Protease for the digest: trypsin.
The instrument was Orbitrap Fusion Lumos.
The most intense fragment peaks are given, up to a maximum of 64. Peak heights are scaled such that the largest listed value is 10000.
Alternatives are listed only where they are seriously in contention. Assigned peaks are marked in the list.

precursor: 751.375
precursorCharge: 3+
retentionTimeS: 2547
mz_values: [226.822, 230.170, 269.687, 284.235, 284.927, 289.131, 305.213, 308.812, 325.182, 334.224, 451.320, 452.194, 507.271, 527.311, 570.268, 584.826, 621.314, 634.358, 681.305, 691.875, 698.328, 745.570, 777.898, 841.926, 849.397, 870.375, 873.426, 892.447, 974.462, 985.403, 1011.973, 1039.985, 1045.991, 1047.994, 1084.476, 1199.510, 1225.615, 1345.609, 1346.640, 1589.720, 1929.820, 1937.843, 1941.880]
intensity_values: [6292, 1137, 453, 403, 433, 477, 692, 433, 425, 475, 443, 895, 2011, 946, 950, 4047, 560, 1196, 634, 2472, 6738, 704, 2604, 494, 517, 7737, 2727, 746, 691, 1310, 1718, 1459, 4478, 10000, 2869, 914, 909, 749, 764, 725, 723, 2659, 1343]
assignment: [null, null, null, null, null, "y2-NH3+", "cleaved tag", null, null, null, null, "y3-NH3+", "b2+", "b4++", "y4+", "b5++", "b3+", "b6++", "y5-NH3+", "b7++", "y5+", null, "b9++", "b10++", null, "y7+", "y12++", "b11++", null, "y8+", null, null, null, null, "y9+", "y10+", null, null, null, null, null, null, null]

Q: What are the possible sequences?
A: [TMTpro]-SDNK[TMTpro]DVDGDQTYMR
Match confidence: near certain
Also possible: -